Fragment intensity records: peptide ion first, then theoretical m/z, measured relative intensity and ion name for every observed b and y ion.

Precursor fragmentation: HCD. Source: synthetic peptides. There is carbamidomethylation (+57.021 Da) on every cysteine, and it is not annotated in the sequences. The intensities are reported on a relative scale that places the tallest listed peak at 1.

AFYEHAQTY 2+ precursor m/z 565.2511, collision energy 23
1) 182.081|0.637 y1
2) 219.113|0.459 b2
3) 283.129|0.790 y2
4) 382.176|0.053 b3
5) 411.187|0.026 y3
6) 424.190|0.108 b7(2+)
7) 456.198|0.098 y7(2+)
8) 474.714|0.261 b8(2+)
9) 482.225|0.011 y4
10) 511.219|0.018 b4
11) 529.733|0.077 y8(2+)
12) 619.283|0.074 y5
13) 648.278|0.066 b5
14) 719.315|0.119 b6
15) 748.326|0.130 y6
16) 847.373|0.827 b7
17) 911.389|1.000 y7
18) 948.421|0.592 b8
19) 1058.458|0.049 y8

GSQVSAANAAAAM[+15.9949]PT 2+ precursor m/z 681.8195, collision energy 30
1) 120.066|0.004 y1
2) 145.061|0.009 b2
3) 217.118|1.000 y2
4) 273.119|0.122 b3
5) 364.154|0.122 y3
6) 372.188|0.072 b4
7) 435.191|0.018 y4
8) 459.220|0.025 b5
9) 506.228|0.018 y5
10) 530.257|0.025 b6
11) 577.265|0.024 y6
12) 601.294|0.025 b7
13) 648.302|0.015 y7
14) 715.337|0.009 b8
15) 786.374|0.033 b9
16) 833.382|0.007 y9
17) 857.411|0.033 b10
18) 928.448|0.036 b11
19) 991.451|0.007 y11
20) 999.485|0.040 b12
21) 1146.521|0.023 b13

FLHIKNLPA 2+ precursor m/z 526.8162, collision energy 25
1) 187.108|0.948 y2
2) 261.160|0.061 b2
3) 300.192|0.046 y3
4) 396.740|1.000 y7(2+)
5) 398.219|0.236 b3
6) 433.766|0.052 b7(2+)
7) 453.282|0.089 y8(2+)
8) 482.292|0.181 b8(2+)
9) 511.303|0.086 b4
10) 542.330|0.107 y5
11) 639.398|0.020 b5
12) 655.414|0.200 y6
13) 753.441|0.066 b6
14) 792.473|0.214 y7
15) 866.525|0.757 b7

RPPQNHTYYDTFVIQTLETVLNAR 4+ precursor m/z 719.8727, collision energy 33
1) 175.119|0.118 y1
2) 246.156|0.068 y2
3) 360.199|0.248 y3
4) 416.215|0.088 b7(2+)
5) 473.283|0.458 y4
6) 497.746|0.118 b8(2+)
7) 572.352|0.217 y5
8) 593.315|0.073 b5
9) 636.791|0.195 b10(2+)
10) 673.399|0.531 y6
11) 687.315|0.598 b11(2+)
12) 760.849|0.680 b12(2+)
13) 802.442|0.887 y7
14) 810.384|1.000 b13(2+)
15) 866.926|0.348 b14(2+)
16) 915.526|0.342 y8
17) 930.955|0.102 b15(2+)
18) 1016.573|0.324 y9
19) 1144.632|0.089 y10

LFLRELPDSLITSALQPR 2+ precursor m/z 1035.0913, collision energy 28
1) 175.119|0.047 y1
2) 272.172|0.120 y2
3) 400.230|0.037 y3
4) 530.345|0.035 b4
5) 659.388|0.054 b5
6) 772.472|0.076 b6
7) 984.551|0.961 b8
8) 1085.631|1.000 y10
9) 1297.711|0.282 y12
10) 1539.838|0.051 y14

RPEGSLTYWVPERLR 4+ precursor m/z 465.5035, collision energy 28
1) 175.119|0.031 y1
2) 222.656|0.007 y3(2+)
3) 254.161|0.033 b2
4) 264.132|0.009 b5(2+)
5) 288.203|0.007 y2
6) 319.187|0.008 y7(3+)
7) 320.674|0.016 b6(2+)
8) 335.703|0.193 y5(2+)
9) 371.198|0.098 b7(2+)
10) 373.542|0.057 y8(3+)
11) 383.204|0.024 b3
12) 385.238|0.209 y6(2+)
13) 407.224|0.013 y9(3+)
14) 440.225|0.039 b4
15) 444.304|0.013 y3
16) 444.919|0.003 y10(3+)
17) 452.730|0.008 b8(2+)
18) 478.277|1.000 y7(2+)
19) 527.257|0.353 b5
20) 545.769|0.005 b9(2+)
21) 559.809|0.879 y8(2+)
22) 568.302|0.003 y14(3+)
23) 573.347|0.003 y4
24) 610.333|0.702 y9(2+)
25) 640.341|0.317 b6
26) 666.875|0.040 y10(2+)
27) 670.399|0.096 y5
28) 741.389|0.146 b7
29) 769.468|0.012 y6
30) 904.452|0.024 b8
31) 955.547|0.004 y7

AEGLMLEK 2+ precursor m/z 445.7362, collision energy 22
1) 147.113|0.038 y1
2) 201.087|0.434 b2
3) 258.108|0.054 b3
4) 276.155|0.043 y2
5) 371.193|0.008 b4
6) 389.239|0.059 y3
7) 410.218|0.029 y7(2+)
8) 520.280|0.100 y4
9) 633.364|0.038 y5
10) 690.385|1.000 y6
11) 819.428|0.094 y7

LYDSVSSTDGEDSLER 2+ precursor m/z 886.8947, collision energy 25
1) 175.119|0.047 y1
2) 277.155|0.133 b2
3) 304.162|0.045 y2
4) 392.182|0.188 b3
5) 417.246|0.024 y3
6) 479.214|0.143 b4
7) 504.278|0.064 y4
8) 578.282|0.117 b5
9) 598.257|0.006 y11(2+)
10) 619.305|0.077 y5
11) 647.792|0.008 y12(2+)
12) 665.314|0.056 b6
13) 691.307|0.011 y13(2+)
14) 748.347|0.031 y6
15) 748.821|0.033 y14(2+)
16) 752.346|0.014 b7
17) 805.369|0.167 y7
18) 830.353|0.037 y15(2+)
19) 853.394|0.013 b8
20) 920.396|0.190 y8
21) 968.421|0.036 b9
22) 1021.443|0.211 y9
23) 1025.442|0.004 b10
24) 1108.475|0.331 y10
25) 1154.485|0.011 b11
26) 1195.507|1.000 y11
27) 1269.512|0.016 b12
28) 1294.576|0.126 y12
29) 1356.544|0.004 b13
30) 1381.608|0.124 y13
31) 1469.628|0.004 b14
32) 1496.635|0.177 y14
33) 1598.670|0.005 b15
34) 1659.698|0.005 y15

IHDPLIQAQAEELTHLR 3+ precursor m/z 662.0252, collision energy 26
1) 175.119|0.087 y1
2) 251.150|0.689 b2
3) 288.203|0.068 y2
4) 320.200|0.021 y5(2+)
5) 345.203|0.049 b6(2+)
6) 366.177|0.509 b3
7) 384.722|0.032 y6(2+)
8) 409.232|0.152 b7(2+)
9) 425.262|0.129 y3
10) 444.751|0.120 b8(2+)
11) 449.243|0.067 y7(2+)
12) 463.230|0.025 b4
13) 484.762|0.085 y8(2+)
14) 508.780|0.068 b9(2+)
15) 526.310|0.186 y4
16) 544.298|0.088 b10(2+)
17) 548.791|0.043 y9(2+)
18) 576.314|0.161 b5
19) 584.309|0.085 y10(2+)
20) 608.820|0.038 b11(2+)
21) 639.394|0.111 y5
22) 648.339|0.078 y11(2+)
23) 673.341|0.053 b12(2+)
24) 689.398|0.250 b6
25) 704.881|0.080 y12(2+)
26) 761.423|0.043 y13(2+)
27) 768.436|0.161 y6
28) 809.949|1.000 y14(2+)
29) 817.457|0.130 b7
30) 848.936|0.028 b15(2+)
31) 867.463|0.954 y15(2+)
32) 888.494|0.090 b8
33) 897.479|0.278 y7
34) 905.478|0.023 b16(2+)
35) 935.992|0.020 y16(2+)
36) 968.516|0.340 y8
37) 1016.552|0.048 b9
38) 1087.589|0.022 b10
39) 1096.575|0.133 y9
40) 1167.612|0.129 y10
41) 1216.632|0.017 b11
42) 1295.670|0.082 y11

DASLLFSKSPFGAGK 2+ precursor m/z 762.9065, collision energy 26
1) 147.113|0.331 y1
2) 187.071|0.171 b2
3) 204.134|0.293 y2
4) 274.103|0.437 b3
5) 332.193|0.172 y4
6) 387.187|0.527 b4
7) 500.271|0.560 b5
8) 569.816|0.432 y11(2+)
9) 576.314|0.533 y6
10) 626.358|0.180 y12(2+)
11) 647.340|0.219 b6
12) 663.346|0.585 y7
13) 669.874|0.351 y13(2+)
14) 705.393|0.164 y14(2+)
15) 734.372|0.140 b7
16) 791.441|0.191 y8
17) 862.467|0.167 b8
18) 878.473|0.745 y9
19) 949.499|0.256 b9
20) 1025.542|1.000 y10
21) 1138.625|0.367 y11

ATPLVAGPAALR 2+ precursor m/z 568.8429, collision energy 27
1) 173.092|0.036 b2
2) 175.119|0.010 y1
3) 270.145|0.021 b3
4) 288.203|0.007 y2
5) 292.679|0.002 y6(2+)
6) 359.240|0.005 y3
7) 377.732|0.009 y8(2+)
8) 383.229|0.063 b4
9) 430.277|0.002 y4
10) 434.274|0.006 y9(2+)
11) 482.297|0.066 b5
12) 482.801|1.000 y10(2+)
13) 527.330|0.107 y5
14) 533.324|0.016 y11(2+)
15) 553.334|0.035 b6
16) 584.352|0.313 y6
17) 610.356|0.012 b7
18) 655.389|0.427 y7
19) 754.457|0.274 y8
20) 778.446|0.001 b9
21) 849.483|0.001 b10
22) 867.541|0.042 y9
23) 962.567|0.001 b11
24) 964.594|0.070 y10

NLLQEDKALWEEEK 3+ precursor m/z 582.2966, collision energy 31
1) 147.113|0.097 y1
2) 228.134|0.288 b2
3) 276.155|0.145 y2
4) 341.218|0.143 b3
5) 360.664|0.014 y5(2+)
6) 405.198|0.079 y3
7) 516.772|0.040 y8(2+)
8) 534.241|0.135 y4
9) 574.285|0.042 y9(2+)
10) 638.806|0.101 y10(2+)
11) 702.836|0.326 y11(2+)
12) 720.320|0.314 y5
13) 759.378|1.000 y12(2+)
14) 815.920|0.085 y13(2+)
15) 833.404|0.151 y6
16) 904.441|0.185 y7
17) 912.479|0.049 b8
18) 1025.563|0.013 b9
19) 1032.536|0.054 y8
20) 1147.563|0.080 y9
21) 1276.606|0.107 y10